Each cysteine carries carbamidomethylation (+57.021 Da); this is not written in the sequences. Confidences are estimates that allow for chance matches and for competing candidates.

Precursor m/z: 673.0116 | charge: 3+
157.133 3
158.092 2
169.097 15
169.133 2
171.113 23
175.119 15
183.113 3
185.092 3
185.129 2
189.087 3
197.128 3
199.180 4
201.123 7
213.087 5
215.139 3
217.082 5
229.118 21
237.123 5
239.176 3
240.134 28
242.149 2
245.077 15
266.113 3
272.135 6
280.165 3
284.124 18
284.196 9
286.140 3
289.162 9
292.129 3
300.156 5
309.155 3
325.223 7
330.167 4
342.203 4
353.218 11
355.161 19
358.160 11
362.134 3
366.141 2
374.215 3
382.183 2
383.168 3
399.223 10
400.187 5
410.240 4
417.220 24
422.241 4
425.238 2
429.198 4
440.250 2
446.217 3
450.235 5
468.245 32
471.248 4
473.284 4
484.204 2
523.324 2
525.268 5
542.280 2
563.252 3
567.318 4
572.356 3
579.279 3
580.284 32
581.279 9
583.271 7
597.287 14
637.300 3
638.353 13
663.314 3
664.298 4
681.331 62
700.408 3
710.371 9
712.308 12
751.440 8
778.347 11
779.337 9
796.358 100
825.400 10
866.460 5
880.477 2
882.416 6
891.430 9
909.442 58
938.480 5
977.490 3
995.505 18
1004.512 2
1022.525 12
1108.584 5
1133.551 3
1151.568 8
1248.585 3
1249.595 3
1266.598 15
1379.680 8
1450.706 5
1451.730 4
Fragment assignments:
175.119: y1
289.162: y2
417.220: y3
580.284: y4
681.331: y5
796.358: y6
909.442: y7
1022.525: y8
1151.568: y9
1266.598: y10
1379.680: y11
1450.706: y12
171.113: b2
284.196: b3
399.223: b4
567.318: b6
638.353: b7
751.440: b8
866.460: b9
995.505: b10
1108.584: b11
158.092: y1-NH3
272.135: y2-NH3
563.252: y4-NH3
663.314: y5-H2O
664.298: y5-NH3
778.347: y6-H2O
779.337: y6-NH3
891.430: y7-H2O
446.217: y7-H2O²⁺
1004.512: y8-H2O
1133.551: y9-H2O
1248.585: y10-H2O
977.490: b10-H2O
157.133: internal AL-CO
169.097: internal PA
185.092: internal DP-CO
185.129: internal AL
189.087: internal DT-CO
201.123: internal ID-CO
213.087: internal DP
217.082: internal DT
229.118: internal ID
240.134: internal PAA
245.077: internal DE
284.124: internal DPA
292.129: internal YQ
300.156: internal ALD
330.167: internal IDT
342.203: internal LID
353.218: internal PAAL
355.161: internal DPAA
358.160: internal LDE
429.198: internal ALDE
468.245: internal PAALD
471.248: internal LDEI
597.287: internal PAALDE
1249.595: y10-H2O M+1
Sequences that fit: {"GLIDPAALDEIIDTYQNR": "99%"}
Mods: none
Chemical formula: C88H141N23O31
Precursor error: -1.7 ppm
Protein: nitrile hydratase (nthA, Q5LTU8)
Protein positions: 32-49
Species: Ruegeria pomeroyi
Order not shown by the fragments: G1-L2, P5-A6

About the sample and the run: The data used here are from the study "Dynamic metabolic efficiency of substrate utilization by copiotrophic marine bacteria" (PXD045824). The study's record names Alteromonas macleodii and Ruegeria pomeroyi DSS-3. Sample details: strain: DSS-3; material: cells; medium: acetate. Proteins were digested with trypsin. Data were collected on Orbitrap Fusion.